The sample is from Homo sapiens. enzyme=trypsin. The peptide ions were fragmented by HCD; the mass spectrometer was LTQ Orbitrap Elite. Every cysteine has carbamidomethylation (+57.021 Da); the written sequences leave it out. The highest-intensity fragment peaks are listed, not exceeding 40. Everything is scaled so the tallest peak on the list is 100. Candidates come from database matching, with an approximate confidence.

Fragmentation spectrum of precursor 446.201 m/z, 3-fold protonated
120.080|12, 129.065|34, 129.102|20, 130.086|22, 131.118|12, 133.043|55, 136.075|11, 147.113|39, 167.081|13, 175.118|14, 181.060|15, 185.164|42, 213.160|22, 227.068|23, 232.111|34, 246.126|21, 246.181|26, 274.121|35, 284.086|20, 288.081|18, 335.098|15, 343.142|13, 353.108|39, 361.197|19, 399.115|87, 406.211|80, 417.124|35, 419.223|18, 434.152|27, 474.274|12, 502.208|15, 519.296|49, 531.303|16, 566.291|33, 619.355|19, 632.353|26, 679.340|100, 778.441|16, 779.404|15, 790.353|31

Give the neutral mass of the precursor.
(m/z − 1.00728) × 3 = 1335.581 Da.

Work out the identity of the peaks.
m/z 129.102: y1-H2O+
m/z 130.086: y1-NH3+
m/z 133.043: immonium C(cam)
m/z 147.113: y1+
m/z 227.068: b2-H2O+
m/z 246.126: internal CL-CO
m/z 246.181: y2+
m/z 274.121: internal CL
m/z 284.086: b3-H2O+
m/z 288.081: internal DGD
m/z 399.115: b4-H2O+
m/z 406.211: y3+
m/z 417.124: b4+
m/z 434.152: internal CLC
m/z 519.296: y4+
m/z 790.353: y6-NH3+

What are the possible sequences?
EDGDLQCLCVK - 99%

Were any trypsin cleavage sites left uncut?
There are none.

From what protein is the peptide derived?
Platelet factor 4 variant (PF4V1, P10720), residues 38 to 48; it is shared, with other genes numbering 1.

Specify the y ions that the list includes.
y1, y2, y3 and y4.